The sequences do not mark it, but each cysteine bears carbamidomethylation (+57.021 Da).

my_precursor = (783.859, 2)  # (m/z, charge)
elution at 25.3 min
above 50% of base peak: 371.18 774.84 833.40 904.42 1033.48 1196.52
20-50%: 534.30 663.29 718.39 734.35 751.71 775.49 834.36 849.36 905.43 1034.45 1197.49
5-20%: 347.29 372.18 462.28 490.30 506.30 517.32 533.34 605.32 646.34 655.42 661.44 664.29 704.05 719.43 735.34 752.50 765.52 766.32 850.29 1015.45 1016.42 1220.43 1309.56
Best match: CPLYEAN[+0.9840]GQADTVK - confident
Mods: deamidation on N7; Formula: C66H103N17O25S; Calculated mass: 1565.7032 Da; Intensity explained: 83%; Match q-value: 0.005; Order not fixed by the main ion series: T12-K14
Peak assignments: y3 +TVK = 347.29 | y4 +D = 462.28 | y5 +A = 533.34 | y6 +Q = 661.44 | y7 +G = 718.39 | y8 +N[+0.9840] = 833.40 | y9 +A = 904.42 | y10 +E = 1033.48 | y10^2 = 517.32 | y11 +Y = 1196.52 | y12 +L = 1309.56 | y12^2 = 655.42 | y13^2 +P = 704.05 | b3 +CPL = 371.18 | b4 +Y = 534.30 | b5 +E = 663.29 | b6 +A = 734.35 | b7 +N[+0.9840] = 849.36 | b11 = 1220.43 | y10-H2O = 1015.45 | a4 = 506.30 | y12-H2O^2 or b5-NH3 = 646.34 | prec-H2O^2 = 774.84 | b3 iso1 = 372.18 | b5 iso1 = 664.29 | y7 iso1 = 719.43 | b6 iso1 = 735.34 | y8 iso1 = 834.36 | b7 iso1 = 850.29 | y9 iso1 = 905.43 | y11 iso1 = 1197.49

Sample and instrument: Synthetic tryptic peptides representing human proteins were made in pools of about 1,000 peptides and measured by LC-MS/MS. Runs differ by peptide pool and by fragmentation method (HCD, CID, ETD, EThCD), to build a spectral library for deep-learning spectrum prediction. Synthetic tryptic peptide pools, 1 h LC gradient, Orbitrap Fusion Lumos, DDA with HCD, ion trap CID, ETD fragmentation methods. The sample: run type: standard; material: synthetic tryptic peptide pool. The experiment used CID for fragmentation. Low-resolution MS/MS; allow 0.5 m/z on fragment masses. Material: synthetic peptides.